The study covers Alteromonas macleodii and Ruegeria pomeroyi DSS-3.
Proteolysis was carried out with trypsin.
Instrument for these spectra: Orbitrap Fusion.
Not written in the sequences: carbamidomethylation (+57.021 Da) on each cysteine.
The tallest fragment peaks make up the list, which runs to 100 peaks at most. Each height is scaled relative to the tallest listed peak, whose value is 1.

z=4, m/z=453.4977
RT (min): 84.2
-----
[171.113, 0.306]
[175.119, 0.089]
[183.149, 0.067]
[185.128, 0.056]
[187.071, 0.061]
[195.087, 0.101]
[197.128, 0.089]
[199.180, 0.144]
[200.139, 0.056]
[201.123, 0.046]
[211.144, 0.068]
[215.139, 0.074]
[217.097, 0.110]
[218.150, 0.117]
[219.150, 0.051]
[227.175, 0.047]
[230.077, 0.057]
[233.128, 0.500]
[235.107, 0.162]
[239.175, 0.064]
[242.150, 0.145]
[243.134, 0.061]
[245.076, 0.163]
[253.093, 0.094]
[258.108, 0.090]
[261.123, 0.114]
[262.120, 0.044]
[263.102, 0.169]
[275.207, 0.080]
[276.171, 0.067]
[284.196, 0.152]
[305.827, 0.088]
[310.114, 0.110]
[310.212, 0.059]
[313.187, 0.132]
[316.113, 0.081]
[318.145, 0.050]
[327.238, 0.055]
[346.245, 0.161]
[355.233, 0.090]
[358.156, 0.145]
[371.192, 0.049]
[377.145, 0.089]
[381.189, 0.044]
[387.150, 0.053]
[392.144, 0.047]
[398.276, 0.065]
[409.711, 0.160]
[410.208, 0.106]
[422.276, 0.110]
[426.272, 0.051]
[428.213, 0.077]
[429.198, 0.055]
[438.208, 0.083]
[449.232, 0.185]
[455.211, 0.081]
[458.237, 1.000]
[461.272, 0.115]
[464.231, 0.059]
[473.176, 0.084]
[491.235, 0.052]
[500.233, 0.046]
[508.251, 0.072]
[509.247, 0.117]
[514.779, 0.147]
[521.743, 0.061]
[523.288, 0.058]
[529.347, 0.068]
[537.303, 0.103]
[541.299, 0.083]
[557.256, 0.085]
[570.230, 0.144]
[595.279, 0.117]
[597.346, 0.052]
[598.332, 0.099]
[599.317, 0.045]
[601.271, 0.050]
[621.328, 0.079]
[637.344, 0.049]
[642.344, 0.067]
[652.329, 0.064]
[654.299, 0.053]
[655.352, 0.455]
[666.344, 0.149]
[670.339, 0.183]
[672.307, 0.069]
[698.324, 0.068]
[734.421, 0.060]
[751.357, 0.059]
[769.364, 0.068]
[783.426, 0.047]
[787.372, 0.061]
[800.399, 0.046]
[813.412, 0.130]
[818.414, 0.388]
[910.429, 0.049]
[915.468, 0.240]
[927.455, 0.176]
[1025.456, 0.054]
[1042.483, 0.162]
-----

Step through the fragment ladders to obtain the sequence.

Precursor at m/z 453.4977 and 4+, hence neutral mass 1809.962 Da.

Take water plus a proton (19.018) as the start and read the y series from the C-terminus:
y2 218.150: +199.132 = possibly A + K (order not shown)
y3 346.245: +128.095 = K
y4 461.272: +115.027 = D
y5 598.332: +137.060 = H
y6 655.352: +57.020 = G
y7 818.414: +163.062 = Y
y8 915.468: +97.054 = P
From the final y ion to the full peptide (MH+): 895.50 = a gap, not read here

b ions in order from the N-terminus, measured from a proton (1.007):
b2 171.113: +170.106 = possibly A + V, or G + L/I (order not shown)
b3 284.196: +113.083 = L/I
b4 355.233: +71.037 = A
b5 426.272: +71.039 = A
b6 541.299: +115.027 = D
b7 670.339: +129.040 = E
b8 783.426: +113.087 = L/I

Across the two ladders, b 783.426 to the complement of y 915.468: 113.08 = L/I

Partial sequence: [170.106]LAADELLPYGHDK[199.132]. I and L are not distinguished.

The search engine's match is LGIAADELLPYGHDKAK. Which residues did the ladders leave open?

LG accounts for the 170.106 gap (calc. 170.106).
AK accounts for the 199.132 gap (calc. 199.132).
The whole peptide comes to 1809.962 Da, against 1809.962 measured.

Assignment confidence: 99%
Fragment assignments: 171.113 b2, 200.139 y2-H2O, 201.123 y2-NH3, 218.150 y2, 242.150 GIA internal, 258.108 AAD internal, 284.196 b3, 305.827 y8+++, 310.114 GHD internal, 313.187 GIAA internal, 316.113 ADE internal, 318.145 PYG internal, 327.238 a4, 346.245 y3, 355.233 b4, 371.192 IAAD internal, 381.189 HDK internal, 387.150 AADE internal, 398.276 a5, 409.711 y7++, 426.272 b5, 429.198 ADEL internal, 438.208 GHDK internal, 449.232 y8-H2O++, 458.237 y8++, 461.272 y4, 473.176 YGHD internal, 514.779 y9++, 523.288 b6-H2O, 541.299 b6, 570.230 PYGHD internal, 598.332 y5, 637.344 y6-H2O, 642.344 a7, 652.329 b7-H2O, 655.352 y6, 670.339 b7, 698.324 PYGHDK internal, 783.426 b8, 800.399 y7-H2O, 818.414 y7, 915.468 y8
Likely co-fragmented peptide: AVFDNFEDFKK (3+, m/z 453.89): 275.207 y2, 422.276 y3, 537.303 y4, 666.344 y5, 813.412 y6, 927.455 y7, 1042.483 y8